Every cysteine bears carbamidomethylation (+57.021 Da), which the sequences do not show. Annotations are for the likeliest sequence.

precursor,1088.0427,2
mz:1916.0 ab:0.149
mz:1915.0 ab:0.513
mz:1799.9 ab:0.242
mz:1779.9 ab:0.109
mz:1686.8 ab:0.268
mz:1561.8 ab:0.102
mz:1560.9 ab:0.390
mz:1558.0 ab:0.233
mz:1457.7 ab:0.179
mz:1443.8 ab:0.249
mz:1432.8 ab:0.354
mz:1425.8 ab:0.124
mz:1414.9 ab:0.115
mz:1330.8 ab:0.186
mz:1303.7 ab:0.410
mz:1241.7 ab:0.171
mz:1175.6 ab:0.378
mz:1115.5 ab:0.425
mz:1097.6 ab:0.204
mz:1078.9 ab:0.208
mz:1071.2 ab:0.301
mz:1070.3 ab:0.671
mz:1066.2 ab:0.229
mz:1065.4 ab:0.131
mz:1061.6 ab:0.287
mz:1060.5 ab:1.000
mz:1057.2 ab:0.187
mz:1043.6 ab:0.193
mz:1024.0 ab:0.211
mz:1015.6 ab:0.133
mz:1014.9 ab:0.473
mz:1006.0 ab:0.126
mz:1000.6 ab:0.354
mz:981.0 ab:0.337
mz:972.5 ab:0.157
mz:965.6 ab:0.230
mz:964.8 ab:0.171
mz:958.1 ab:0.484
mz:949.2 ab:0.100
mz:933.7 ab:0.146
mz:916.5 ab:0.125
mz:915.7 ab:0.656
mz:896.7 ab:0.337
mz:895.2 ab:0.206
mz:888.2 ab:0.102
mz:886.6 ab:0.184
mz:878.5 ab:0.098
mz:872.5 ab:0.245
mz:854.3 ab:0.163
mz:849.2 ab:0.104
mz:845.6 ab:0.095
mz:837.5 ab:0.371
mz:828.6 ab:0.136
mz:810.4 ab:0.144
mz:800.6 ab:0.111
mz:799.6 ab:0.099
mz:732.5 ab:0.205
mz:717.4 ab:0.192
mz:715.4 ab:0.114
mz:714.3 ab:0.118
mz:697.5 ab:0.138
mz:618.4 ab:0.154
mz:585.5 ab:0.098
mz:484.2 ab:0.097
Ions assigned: 618.4 [y5], 732.5 [y6], 845.6 [y7], 1060.5 [y9], 1175.6 [y10], 1303.7 [y11], 1432.8 [y12], 1560.9 [y13], 837.5 [y14++], 895.2 [y15++], 981.0 [y17++], 872.5 [b8], 1000.6 [b9], 1115.5 [b10], 1330.8 [b12], 1443.8 [b13], 1558.0 [b14], 1686.8 [b15], 1799.9 [b16], 1915.0 [b17], 958.1 [b17++], 714.3 [y6-H2O], 1043.6 [y9-NH3], 484.2 [b5-H2O], 854.3 [b8-H2O], 1097.6 [b10-H2O], 1425.8 [b13-H2O], 828.6 [y14-H2O++ or y7-NH3], 1078.9 [p-H2O++], 1061.6 [y9 iso1], 1561.8 [y13 iso1], 1916.0 [b17 iso1]
Possible sequences:
* TLGDDIKEKDSQLNEIDNK - secure, 99%
Modifications: none
Precursor mass error: +0.3 ppm
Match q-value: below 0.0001
Species: Staphylococcus aureus
Order not shown by the fragments: T1-L2, G3-D4, S11-Q12, N18-K19

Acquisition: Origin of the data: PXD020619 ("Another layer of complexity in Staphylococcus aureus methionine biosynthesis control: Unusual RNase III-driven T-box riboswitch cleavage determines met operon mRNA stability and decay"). The sample analysed here came from Staphylococcus aureus subsp. aureus str. Newman. Sample details: strain: Newman; material: cells; medium: chemically defined medium without methionine; treatment: methionine addition after methionine deprivation; dose: 10 mM methionine; time: 240 min after methionine addition; method: Orbitrap Elite, label-free. Protease: trypsin. Fragmentation mode: CID. Fragments were measured at unit resolution, so match them within 0.5 m/z.